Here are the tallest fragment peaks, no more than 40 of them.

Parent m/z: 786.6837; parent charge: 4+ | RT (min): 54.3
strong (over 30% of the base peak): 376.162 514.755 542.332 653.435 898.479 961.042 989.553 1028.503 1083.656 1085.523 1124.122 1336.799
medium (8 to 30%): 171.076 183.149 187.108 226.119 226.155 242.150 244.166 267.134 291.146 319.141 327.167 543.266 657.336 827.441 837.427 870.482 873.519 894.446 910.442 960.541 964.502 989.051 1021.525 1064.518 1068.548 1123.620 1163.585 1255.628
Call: APGVGGAFAGIP[Oxidation]GVGPFGGPQPGVPLGYPIKAPK 40% or another sequence or form 60%
Measured neutral mass: 3142.706 Da
Ions assigned: 244.166 y2 | 653.435 y6 | 873.519 y8 | 1083.656 y10 | 542.332 y10++ | 1336.799 y13 | 960.541 y19++ | 989.051 y20++ | 1123.620 y23++ | 226.119 b3 | 657.336 b8 | 898.479 b11 | 1068.548 b13 | 226.155 y2-H2O | 870.482 a11 | 242.150 AGI internal | 327.167 P[Oxidation]GVG internal | 961.042 y19++ M+1 | 989.553 y20++ M+1 | 1124.122 y23++ M+1

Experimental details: Taxon: Homo sapiens. The study characterizes the extracellular matrix of primary liver cancers (hepatocellular carcinoma and cholangiocarcinoma) by decellularizing tumor and adjacent liver tissue and profiling the matrix proteome, alongside mechanical testing. Tumor and adjacent non-tumor matrix scaffolds from patients were analyzed by label-free proteomics, some with repeat injections. The digestion used trypsin. The spectra come from Orbitrap Fusion Lumos, and fragmentation was by HCD.